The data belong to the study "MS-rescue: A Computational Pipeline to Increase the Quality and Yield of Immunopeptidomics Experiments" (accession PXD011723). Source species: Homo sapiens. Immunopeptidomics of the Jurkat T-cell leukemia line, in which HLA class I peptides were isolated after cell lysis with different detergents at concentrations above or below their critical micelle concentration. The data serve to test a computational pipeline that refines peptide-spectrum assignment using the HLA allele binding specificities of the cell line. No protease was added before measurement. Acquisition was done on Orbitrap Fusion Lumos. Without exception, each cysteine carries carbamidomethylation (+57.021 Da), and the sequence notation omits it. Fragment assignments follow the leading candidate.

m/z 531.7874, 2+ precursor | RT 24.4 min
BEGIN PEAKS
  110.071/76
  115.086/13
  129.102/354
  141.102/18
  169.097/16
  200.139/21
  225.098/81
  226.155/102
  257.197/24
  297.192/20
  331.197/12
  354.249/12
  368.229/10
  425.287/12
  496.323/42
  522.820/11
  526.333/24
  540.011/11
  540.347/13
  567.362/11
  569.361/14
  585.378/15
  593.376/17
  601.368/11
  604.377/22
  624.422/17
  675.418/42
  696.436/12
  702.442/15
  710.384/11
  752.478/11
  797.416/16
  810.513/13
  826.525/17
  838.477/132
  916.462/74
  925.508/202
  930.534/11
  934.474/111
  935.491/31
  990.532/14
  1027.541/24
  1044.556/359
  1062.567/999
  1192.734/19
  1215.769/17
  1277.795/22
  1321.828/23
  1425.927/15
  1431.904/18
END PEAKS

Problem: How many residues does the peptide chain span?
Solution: It contains 9 residues.

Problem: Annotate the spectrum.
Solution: y5 at 604.377, y6 +A at 675.418, y7 +Y at 838.477, y8 +S at 925.508, b2 +HS at 225.098, b8 at 916.462, y1-H2O at 129.102, p at 1062.567, H immonium at 110.071

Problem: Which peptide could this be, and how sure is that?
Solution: {"HSYATSIRK": "99%"}

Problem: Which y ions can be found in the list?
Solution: y5, y6, y7 and y8.

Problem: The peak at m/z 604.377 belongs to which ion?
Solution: The identity of the m/z 604.377 peak is y5: the last 5 residues (TSIRK), charge 1+.

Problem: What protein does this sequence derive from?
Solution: Isocitrate dehydrogenase [NAD] subunit gamma, mitochondrial (IDH3G, P51553), residues 342 to 350.